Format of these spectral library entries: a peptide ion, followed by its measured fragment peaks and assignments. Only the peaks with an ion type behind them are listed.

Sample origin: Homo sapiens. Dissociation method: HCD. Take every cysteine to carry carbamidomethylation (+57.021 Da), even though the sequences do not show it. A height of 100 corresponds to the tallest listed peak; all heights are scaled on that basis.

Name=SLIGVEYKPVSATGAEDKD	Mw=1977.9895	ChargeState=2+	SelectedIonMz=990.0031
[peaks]
    129.102;36 [internal GV-CO]
    157.097;3 [internal GV]
    173.128;17 [a2]
    201.123;28 [b2]
    244.129;12 [y2-H2O]
    258.144;6 [internal VSA]
    262.139;20 [y2]
    286.139;5 [internal GVE]
    292.164;9 [internal YK]
    314.207;7 [b3]
    353.217;9 [b4-H2O]
    371.228;27 [b4]
    377.165;24 [y3]
    399.222;7 [internal IGVE]
    421.205;7 [internal EYK]
    442.302;13 [a5]
    449.200;8 [internal GVEY]
    452.285;7 [b5-H2O]
    470.296;13 [b5]
    506.208;9 [y4]
    571.341;6 [a6]
    581.332;11 [b6-H2O]
    599.339;15 [b6]
    634.267;10 [y6]
    735.310;12 [y7]
    744.386;5 [b7-H2O]
    762.403;11 [b7]
    804.885;6 [y15 2+]
    806.348;6 [y8]
    833.402;19 [y16 2+]
    889.941;23 [y17 2+]
    890.443;28 [y17 2+ isotope]
    893.387;21 [y9]
    980.996;16 [prec-H2O 2+]
    1071.501;7 [y11-H2O]
    1086.618;7 [b10]
    1089.503;100 [y11]
    1217.594;22 [y12]
    1345.737;6 [b13]
    1380.668;25 [y13]
    1402.755;3 [b14]
    1491.696;8 [y14-H2O]
    1509.703;26 [y14]
    1602.840;9 [b16]
    1608.768;5 [y15]
    1665.794;12 [y16]
    1666.798;13 [y16 isotope]
    1717.853;11 [b17]
Confidence: 0.99

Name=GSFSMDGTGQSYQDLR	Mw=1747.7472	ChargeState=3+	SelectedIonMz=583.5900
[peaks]
    117.067;4 [a2]
    120.081;79 [immonium F]
    136.076;34 [immonium Y]
    145.061;7 [b2]
    175.119;23 [y1]
    186.087;7 [internal GQ]
    188.103;15 [internal QS-CO]
    191.085;7 [internal SM-CO]
    198.087;8 [internal QS-H2O]
    207.113;6 [internal SF-CO]
    216.098;33 [internal QS]
    219.080;4 [internal SM]
    235.108;8 [internal SF]
    274.121;14 [b3-H2O]
    288.204;86 [y2]
    292.130;7 [b3]
    334.106;4 [internal SMD]
    361.151;5 [b4-H2O]
    379.160;13 [b4]
    403.230;30 [y3]
    492.190;4 [b5-H2O]
    514.263;15 [y4-NH3]
    531.290;67 [y4]
    694.354;59 [y5]
    781.386;100 [y6]
    892.410;4 [y7-NH3]
    909.446;6 [y7]
    1124.530;5 [y10]
Confidence: 0.99

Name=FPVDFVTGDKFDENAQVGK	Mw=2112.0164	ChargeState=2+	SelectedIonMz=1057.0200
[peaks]
    120.081;30 [immonium F]
    129.103;11 [y1-H2O]
    130.086;5 [y1-NH3]
    169.134;14 [internal PV-CO]
    186.123;7 [y2-H2O]
    197.128;9 [internal PV]
    204.134;40 [y2]
    217.133;28 [a2]
    245.128;35 [b2]
    263.103;7 [internal DF]
    303.204;57 [y3]
    312.156;64 [internal PVD]
    344.196;8 [b3]
    413.214;8 [internal NAQV]
    459.225;100 [b4]
    558.291;10 [internal PVDFV]
    578.294;17 [a5]
    606.292;16 [b5]
    616.338;14 [y6]
    705.358;28 [b6]
    745.384;16 [y7]
    788.389;10 [b7-H2O]
    806.411;11 [b7]
    827.904;12 [y15 2+]
    828.406;16 [y15 2+ isotope]
    885.419;17 [y16 2+]
    905.912;14 [b16 2+]
    934.950;14 [y17 2+]
    946.934;10 [b17-NH3 2+]
    978.444;27 [b9]
    983.469;16 [y18 2+]
    1048.000;14 [prec-H2O 2+]
    1048.512;44 [prec-NH3 2+]
    1135.566;30 [y10]
    1307.611;32 [y12]
    1408.663;78 [y13]
    1507.743;16 [y14]
    1654.803;14 [y15]
Confidence: 0.99

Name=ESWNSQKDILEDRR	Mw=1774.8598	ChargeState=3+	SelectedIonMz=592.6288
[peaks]
    101.072;5 [immonium Q]
    102.056;17 [a1]
    112.088;6 [immonium R-NH3]
    159.092;100 [immonium W]
    166.114;21 [y2 2+]
    175.119;27 [y1]
    189.087;12 [a2]
    199.072;10 [b2-H2O]
    201.124;5 [internal DI-CO]
    217.083;7 [b2]
    223.627;8 [y3 2+]
    229.119;5 [internal DI]
    246.124;9 [internal SW-CO]
    274.120;5 [internal SW]
    313.210;6 [y2-H2O]
    314.195;6 [y2-NH3]
    331.221;23 [y2]
    401.233;26 [y6 2+]
    446.248;4 [y3]
    458.747;6 [y7 2+]
    459.220;4 [internal SQKD]
    522.795;9 [y8 2+]
    558.267;5 [y4-NH3]
    586.825;4 [y9 2+]
    587.329;4 [y9 2+ isotope]
    621.334;4 [y10-H2O 2+]
    621.832;5 [y10-NH3 2+]
    630.340;27 [y10 2+]
    671.349;6 [y5-NH3]
    678.354;4 [y11-H2O 2+]
    678.849;20 [y11-NH3 2+]
    687.362;28 [y11 2+]
    771.889;4 [y12-NH3 2+]
    780.403;8 [y12 2+]
    780.902;8 [y12 2+ isotope]
    801.458;4 [y6]
    899.460;6 [y7-NH3]
Confidence: 0.99